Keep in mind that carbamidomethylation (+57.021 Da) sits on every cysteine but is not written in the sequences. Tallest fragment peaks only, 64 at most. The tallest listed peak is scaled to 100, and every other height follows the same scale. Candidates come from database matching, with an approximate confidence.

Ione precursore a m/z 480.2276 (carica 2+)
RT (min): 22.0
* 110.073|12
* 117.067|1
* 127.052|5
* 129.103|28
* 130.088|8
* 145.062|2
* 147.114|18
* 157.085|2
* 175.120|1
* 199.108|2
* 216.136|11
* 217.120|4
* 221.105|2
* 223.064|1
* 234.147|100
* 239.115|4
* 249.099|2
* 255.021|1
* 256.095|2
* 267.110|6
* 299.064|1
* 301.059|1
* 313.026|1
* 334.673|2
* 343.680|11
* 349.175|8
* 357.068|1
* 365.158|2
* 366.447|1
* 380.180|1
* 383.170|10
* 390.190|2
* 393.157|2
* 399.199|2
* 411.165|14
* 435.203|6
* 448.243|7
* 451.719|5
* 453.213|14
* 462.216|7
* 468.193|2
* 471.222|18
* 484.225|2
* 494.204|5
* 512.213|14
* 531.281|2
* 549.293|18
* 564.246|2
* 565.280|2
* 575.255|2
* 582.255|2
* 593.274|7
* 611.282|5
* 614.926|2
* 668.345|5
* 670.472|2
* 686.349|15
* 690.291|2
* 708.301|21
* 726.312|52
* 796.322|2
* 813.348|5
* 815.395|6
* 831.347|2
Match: GSEHTVDSK
Assignment confidence: 99%
Mods: none
Explained intensity: 90%
Bond coverage: 8 of 8
Source protein: Carbonic anhydrase 5B, mitochondrial (CA5B, Q9Y2D0)
Location: 140-148
Taxon: Homo sapiens
Order not shown by the fragments: none
Fragment ions:
mz,ion
110.073,immonium H
117.067,a2
127.052,b2-H2O
129.103,y1-H2O
130.088,y1-NH3
145.062,b2
147.114,y1
216.136,y2-H2O
217.120,y2-NH3
221.105,internal HT-H2O
234.147,y2
239.115,internal HT
249.099,internal EH-H2O
256.095,b3-H2O
267.110,internal EH
334.673,y6-H2O++
343.680,y6++
349.175,y3
383.170,a4
393.157,b4-H2O
399.199,y7-H2O++
411.165,b4
448.243,y4
451.719,y8++
453.213,internal HTVD
471.222,precursor-H2O++
494.204,b5-H2O
512.213,b5
531.281,y5-H2O
549.293,y5
593.274,b6-H2O
611.282,b6
668.345,y6-H2O
686.349,y6
708.301,b7-H2O
726.312,b7
813.348,b8
815.395,y7

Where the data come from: The sample was obtained from Homo sapiens. Precursors were fragmented using HCD.